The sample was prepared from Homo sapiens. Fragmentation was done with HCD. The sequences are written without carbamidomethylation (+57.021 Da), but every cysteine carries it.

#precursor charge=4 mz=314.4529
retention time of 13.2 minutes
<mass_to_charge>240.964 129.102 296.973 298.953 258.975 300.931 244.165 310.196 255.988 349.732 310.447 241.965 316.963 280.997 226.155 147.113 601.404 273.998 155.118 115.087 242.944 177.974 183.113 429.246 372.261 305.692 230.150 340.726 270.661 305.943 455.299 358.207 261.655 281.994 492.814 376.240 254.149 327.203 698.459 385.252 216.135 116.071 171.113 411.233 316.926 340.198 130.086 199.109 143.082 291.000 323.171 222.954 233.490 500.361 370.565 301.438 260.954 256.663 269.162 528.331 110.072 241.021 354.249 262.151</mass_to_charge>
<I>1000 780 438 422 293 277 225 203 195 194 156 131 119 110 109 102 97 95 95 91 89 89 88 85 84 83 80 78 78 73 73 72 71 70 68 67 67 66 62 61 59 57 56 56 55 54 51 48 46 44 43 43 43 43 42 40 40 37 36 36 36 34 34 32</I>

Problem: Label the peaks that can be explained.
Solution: y1 147.113 | y2 244.165 | y3 372.261 | y4 500.361 | y5 601.404 | y6 698.459 | y6^2 349.732 | y6^3 233.490 | y7^2 385.252 | y9^2 492.814 | y10^2 528.331 | y11^3 376.240 | b4 358.207 | y1-H2O 129.102 | y1-NH3 130.086 | y2-H2O 226.155 | y3-H2O 354.249 | y6-H2O^2 340.726 | b2-NH3 183.113 | b3-NH3 254.149 | b4-H2O 340.198 | b6-NH3^2 270.661 | p-NH3^4 310.196 | int. PTK 327.203 | int. PTKK 455.299 | p-NH3^4 13C 310.447

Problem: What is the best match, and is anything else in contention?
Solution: KAASKAPTKKPK (confidence 99%)

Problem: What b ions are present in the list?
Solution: b4.

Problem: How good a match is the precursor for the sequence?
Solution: The computed m/z is 314.4528; the error is therefore +0.4 ppm.

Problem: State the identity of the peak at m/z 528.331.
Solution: m/z 528.331 is y10^2: the last 10 residues (ASKAPTKKPK), charge 2+.